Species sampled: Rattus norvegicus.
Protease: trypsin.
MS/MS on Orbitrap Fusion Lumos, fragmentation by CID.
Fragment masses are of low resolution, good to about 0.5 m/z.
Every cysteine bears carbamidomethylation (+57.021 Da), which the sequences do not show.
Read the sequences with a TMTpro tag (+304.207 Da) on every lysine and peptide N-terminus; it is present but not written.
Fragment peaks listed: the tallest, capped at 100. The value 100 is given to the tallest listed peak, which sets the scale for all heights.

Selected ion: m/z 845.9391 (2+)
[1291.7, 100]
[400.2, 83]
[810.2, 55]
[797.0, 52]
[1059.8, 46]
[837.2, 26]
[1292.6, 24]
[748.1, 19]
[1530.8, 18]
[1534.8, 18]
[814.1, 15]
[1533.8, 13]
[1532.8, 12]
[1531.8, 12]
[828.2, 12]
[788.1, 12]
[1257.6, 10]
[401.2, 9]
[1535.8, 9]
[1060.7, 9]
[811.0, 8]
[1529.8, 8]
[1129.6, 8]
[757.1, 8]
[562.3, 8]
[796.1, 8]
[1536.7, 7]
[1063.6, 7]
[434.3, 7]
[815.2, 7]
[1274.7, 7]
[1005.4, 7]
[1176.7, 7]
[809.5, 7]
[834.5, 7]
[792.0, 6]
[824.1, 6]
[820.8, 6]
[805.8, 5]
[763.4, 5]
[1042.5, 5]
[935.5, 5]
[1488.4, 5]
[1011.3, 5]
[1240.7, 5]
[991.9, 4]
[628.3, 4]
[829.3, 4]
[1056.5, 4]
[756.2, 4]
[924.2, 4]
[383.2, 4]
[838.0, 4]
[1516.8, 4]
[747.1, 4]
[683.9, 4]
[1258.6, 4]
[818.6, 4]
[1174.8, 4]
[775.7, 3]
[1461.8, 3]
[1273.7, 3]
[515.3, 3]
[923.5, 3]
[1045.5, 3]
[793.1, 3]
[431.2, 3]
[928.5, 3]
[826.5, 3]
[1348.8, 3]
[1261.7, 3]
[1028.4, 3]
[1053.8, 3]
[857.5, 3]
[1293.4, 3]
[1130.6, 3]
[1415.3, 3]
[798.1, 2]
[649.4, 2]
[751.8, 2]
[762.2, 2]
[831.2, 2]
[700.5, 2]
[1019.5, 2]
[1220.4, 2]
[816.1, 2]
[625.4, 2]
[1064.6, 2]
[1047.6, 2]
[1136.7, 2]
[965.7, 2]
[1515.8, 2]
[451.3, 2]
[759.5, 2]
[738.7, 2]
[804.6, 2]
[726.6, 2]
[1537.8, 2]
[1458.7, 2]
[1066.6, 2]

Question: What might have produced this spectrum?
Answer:
  EQSNATQLDGPAR: 99%

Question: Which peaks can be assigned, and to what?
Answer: 383.2 y4-NH3, 400.2 y4, 401.2 y4 M+1, 434.3 b1, 515.3 y5, 562.3 b2, 628.3 y6, 649.4 b3, 763.4 b4, 834.5 b5, 837.2 parent-H2O++, 857.5 y8, 928.5 y9, 935.5 b6, 1042.5 y10, 1045.5 b7-H2O, 1063.6 b7, 1064.6 b7 M+1, 1129.6 y11, 1130.6 y11 M+1, 1176.7 b8, 1240.7 y12-NH3, 1257.6 y12, 1258.6 y12 M+1, 1273.7 b9-H2O, 1274.7 b9-NH3, 1291.7 b9, 1292.6 b9 M+1, 1348.8 b10, 1516.8 b12

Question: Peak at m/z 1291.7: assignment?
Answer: m/z 1291.7 is assigned as b9, that is, the first 9 residues (EQSNATQLD), charge 1+.

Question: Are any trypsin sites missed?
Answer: None.